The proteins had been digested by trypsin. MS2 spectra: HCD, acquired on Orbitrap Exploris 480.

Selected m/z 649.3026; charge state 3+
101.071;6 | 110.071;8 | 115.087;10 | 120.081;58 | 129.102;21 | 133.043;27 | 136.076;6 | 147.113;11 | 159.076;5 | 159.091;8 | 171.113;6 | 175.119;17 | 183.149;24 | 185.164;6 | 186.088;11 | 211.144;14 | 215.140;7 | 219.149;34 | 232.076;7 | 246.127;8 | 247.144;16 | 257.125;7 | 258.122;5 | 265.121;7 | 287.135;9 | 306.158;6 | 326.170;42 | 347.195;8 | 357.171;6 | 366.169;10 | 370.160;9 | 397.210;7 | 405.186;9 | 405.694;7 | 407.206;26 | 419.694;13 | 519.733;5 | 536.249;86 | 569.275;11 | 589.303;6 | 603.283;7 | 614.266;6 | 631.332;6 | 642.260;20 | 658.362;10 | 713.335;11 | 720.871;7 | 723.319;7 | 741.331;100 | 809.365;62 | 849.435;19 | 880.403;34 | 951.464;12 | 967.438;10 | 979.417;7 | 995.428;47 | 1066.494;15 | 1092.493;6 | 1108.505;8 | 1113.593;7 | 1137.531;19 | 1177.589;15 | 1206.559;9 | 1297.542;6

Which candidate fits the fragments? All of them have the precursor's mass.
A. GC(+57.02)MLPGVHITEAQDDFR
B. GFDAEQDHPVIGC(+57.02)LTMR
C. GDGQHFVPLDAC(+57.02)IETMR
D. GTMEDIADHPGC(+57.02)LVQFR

Option C, GDGQHFVPLDAC(+57.02)IETMR. In terms of matched b and y ions, the counts are 1 for A, 3 for B, 17 for C and 2 for D.

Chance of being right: 99%
Assignments: 175.119 -> y1; 306.158 -> y2; 407.206 -> y3; 536.249 -> y4; 809.365 -> y6; 405.186 -> y6²⁺; 880.403 -> y7; 995.428 -> y8; 1108.505 -> y9; 603.283 -> y10²⁺; 642.260 -> b6; 741.331 -> b7; 419.694 -> b8²⁺; 951.464 -> b9; 1066.494 -> b10; 1137.531 -> b11; 569.275 -> b11²⁺; 723.319 -> b7-H2O; 614.266 -> a6; 713.335 -> a7; 183.149 -> PL-CO internal; 186.088 -> GQ internal; 211.144 -> PL internal; 219.149 -> FV-CO internal; 232.076 -> AC(+57.02) internal; 247.144 -> FV internal; 326.170 -> PLD internal; 397.210 -> PLDA internal; 101.071 -> immonium Q; 110.071 -> immonium H; 120.081 -> immonium F; 133.043 -> immonium C(cam)